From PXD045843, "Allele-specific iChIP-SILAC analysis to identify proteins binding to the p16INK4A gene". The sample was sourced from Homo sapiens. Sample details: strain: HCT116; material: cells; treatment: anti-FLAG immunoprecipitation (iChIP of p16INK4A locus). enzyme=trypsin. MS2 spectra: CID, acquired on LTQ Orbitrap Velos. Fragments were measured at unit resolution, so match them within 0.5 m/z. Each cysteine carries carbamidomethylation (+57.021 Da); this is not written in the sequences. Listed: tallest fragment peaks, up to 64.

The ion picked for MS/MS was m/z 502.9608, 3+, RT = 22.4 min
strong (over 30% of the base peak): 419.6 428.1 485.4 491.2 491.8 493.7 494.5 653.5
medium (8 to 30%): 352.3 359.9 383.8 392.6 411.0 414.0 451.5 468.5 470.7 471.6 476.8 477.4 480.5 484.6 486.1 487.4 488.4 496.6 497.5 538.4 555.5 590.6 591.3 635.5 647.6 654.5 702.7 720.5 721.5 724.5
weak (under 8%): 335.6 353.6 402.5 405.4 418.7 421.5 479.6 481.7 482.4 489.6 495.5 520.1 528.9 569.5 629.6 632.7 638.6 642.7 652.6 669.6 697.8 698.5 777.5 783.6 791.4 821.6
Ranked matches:
1. K(+6.02)PPLLNNADSVQAK(+6.02), probability 99%
Modifications: a heavy SILAC label on K1 and a heavy SILAC label on K14
Precursor error: +0.1 ppm
Matched intensity: 39%
Bonds covered: 9 of 13
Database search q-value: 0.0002
Protein's organism: Homo sapiens
Measured neutral mass: 1505.861 Da
Peak identities: 653.5 = y6; 428.1 = b8^2; 485.4 = b9^2; 419.6 = y8^2; 654.5 = y6 isotope; 538.4 = y5; 392.6 = b7^2; 724.5 = y7; 635.5 = y6-18; 451.5 = y4; 555.5 = b5; 352.3 = y3; 528.9 = b10^2; 638.6 = y12^2; 783.6 = b7; 642.7 = b12^2